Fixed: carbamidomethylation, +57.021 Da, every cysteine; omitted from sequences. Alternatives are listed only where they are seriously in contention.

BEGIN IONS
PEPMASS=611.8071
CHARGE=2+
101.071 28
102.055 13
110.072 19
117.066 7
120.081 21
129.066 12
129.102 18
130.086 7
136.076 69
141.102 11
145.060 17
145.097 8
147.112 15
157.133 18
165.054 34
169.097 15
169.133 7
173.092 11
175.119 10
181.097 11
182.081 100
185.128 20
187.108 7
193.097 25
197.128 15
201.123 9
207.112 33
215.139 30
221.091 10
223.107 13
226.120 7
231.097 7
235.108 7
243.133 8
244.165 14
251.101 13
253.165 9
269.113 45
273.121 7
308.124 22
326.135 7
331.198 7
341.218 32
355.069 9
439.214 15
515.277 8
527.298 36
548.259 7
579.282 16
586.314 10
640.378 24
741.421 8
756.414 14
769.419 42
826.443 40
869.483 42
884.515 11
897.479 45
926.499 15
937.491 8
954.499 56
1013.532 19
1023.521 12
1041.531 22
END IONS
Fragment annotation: {"y1": 182.08, "imm(Y)": 136.08, "b9": 954.50, "b8": 897.48, "y2": 269.11, "a8": 869.48, "b6": 769.42, "b7": 826.44, "b4": 527.30, "EI-CO internal": 215.14, "imm(Q)": 101.07, "b5": 640.38, "y3-H2O": 308.12, "b10": 1041.53, "a10": 1013.53, "GS internal": 145.06, "a9": 926.50, "imm(E)": 102.06, "y2-H2O": 251.10, "GA internal": 129.07, "b10-H2O": 1023.52, "b2-NH3": 253.17, "EI internal": 243.13, "a6": 741.42, "y3": 326.14, "GS-CO internal": 117.07, "GAGS internal": 273.12}
Leading candidate: LRQEIEGAGSY (99%)
Error: +0.6 ppm
Matched intensity: 60%
Bond coverage: 7 of 10
Protein's organism: Danio rerio
Measured neutral mass: 1221.600 Da
Order not shown by the fragments: L1-E4

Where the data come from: Material from Danio rerio was analysed. Sample details: material: larval heads. The enzyme used for digestion was trypsin. Acquisition instrument: Q Exactive. Charge deconvolution was applied to those fragments whose charge was readable.